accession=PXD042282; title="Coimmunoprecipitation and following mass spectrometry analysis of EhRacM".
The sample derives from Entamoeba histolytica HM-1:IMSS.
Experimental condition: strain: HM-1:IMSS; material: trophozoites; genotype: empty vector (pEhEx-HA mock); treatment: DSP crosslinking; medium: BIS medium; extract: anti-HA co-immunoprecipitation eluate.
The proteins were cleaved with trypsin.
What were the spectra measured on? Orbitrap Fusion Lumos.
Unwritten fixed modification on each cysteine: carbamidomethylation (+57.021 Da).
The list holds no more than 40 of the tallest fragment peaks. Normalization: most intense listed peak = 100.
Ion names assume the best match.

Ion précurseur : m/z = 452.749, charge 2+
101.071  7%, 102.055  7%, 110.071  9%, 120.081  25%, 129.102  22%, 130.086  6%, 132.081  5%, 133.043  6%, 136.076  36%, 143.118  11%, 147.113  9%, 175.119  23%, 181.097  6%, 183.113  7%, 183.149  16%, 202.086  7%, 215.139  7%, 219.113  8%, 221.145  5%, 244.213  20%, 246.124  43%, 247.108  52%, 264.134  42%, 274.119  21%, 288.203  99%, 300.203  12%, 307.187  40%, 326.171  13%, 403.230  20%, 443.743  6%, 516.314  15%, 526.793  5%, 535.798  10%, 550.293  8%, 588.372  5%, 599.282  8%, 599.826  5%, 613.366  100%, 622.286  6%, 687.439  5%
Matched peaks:
* 101.07 = a1+
* 136.08 = Y immonium
* 175.12 = y1+
* 264.13 = a2+
* 274.12 = b2-H2O+
* 288.20 = y2+
* 307.19 = y5++
* 326.17 = int PID
* 403.23 = y3+
* 443.74 = p-H2O++
* 516.31 = y4+
* 599.28 = b5-H2O+
* 613.37 = y5+
Best match: QYPIDIR (almost certain, 99%)
Formula: C41H65N11O12
Matched intensity: 57%
Cleavages seen: 5 of 6
From protein: Wntless-like transmembrane domain-containing protein (EHI_142960, C4M6D2)
Location: 173-179
Organism: Entamoeba histolytica
Precursor neutral mass: 903.483 Da